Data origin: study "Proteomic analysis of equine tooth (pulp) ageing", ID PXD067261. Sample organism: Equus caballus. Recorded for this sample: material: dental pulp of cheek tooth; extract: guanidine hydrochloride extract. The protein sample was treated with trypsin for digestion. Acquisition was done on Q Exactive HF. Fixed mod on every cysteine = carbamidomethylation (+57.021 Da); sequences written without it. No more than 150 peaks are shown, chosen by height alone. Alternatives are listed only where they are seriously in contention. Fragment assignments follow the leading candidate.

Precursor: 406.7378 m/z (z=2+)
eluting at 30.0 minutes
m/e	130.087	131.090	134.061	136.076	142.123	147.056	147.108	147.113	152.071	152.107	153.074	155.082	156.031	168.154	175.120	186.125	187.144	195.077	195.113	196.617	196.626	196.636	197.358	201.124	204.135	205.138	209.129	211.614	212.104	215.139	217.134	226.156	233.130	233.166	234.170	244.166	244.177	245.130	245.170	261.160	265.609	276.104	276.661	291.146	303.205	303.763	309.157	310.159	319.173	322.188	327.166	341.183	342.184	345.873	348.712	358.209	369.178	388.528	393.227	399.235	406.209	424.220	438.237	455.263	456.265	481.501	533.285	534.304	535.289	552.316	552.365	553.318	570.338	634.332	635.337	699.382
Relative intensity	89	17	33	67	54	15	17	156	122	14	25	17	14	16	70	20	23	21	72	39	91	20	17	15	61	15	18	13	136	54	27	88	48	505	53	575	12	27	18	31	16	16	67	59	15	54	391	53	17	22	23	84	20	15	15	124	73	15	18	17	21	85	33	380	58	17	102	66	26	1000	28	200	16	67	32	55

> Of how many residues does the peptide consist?
Residues: 7.

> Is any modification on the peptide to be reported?
The answer is no.

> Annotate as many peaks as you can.
130.09 y1-NH3; 131.09 y1-NH3 13C; 147.11 y1; 195.11 int PP; 212.10 int PN; 217.13 int FP-CO; 226.16 y2-H2O; 233.17 a2; 234.17 a2 13C; 244.17 y2; 245.13 int FP; 245.17 y2 13C; 261.16 b2; 276.66 y5(2+); 309.16 int PPN; 310.16 int PPN 13C; 341.18 y3-NH3; 342.18 int FPP; 406.21 int PPNP; 438.24 y4-NH3; 455.26 b4; 456.27 b4 13C; 535.29 y5-NH3; 552.32 y5; 553.32 y5 13C; 699.38 y6

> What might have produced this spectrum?
IFPPNPK (99%)

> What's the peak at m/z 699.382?
m/z 699.382 corresponds to y6, i.e. the last 6 residues (FPPNPK), charge 1+.

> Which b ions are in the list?
b2 and b4.

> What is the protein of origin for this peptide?
Immunoglobulin gamma 1 heavy chain constant region (IGHC1, Q95M34), residues 130 to 136; the same sequence is also encoded elsewhere (other genes: 1).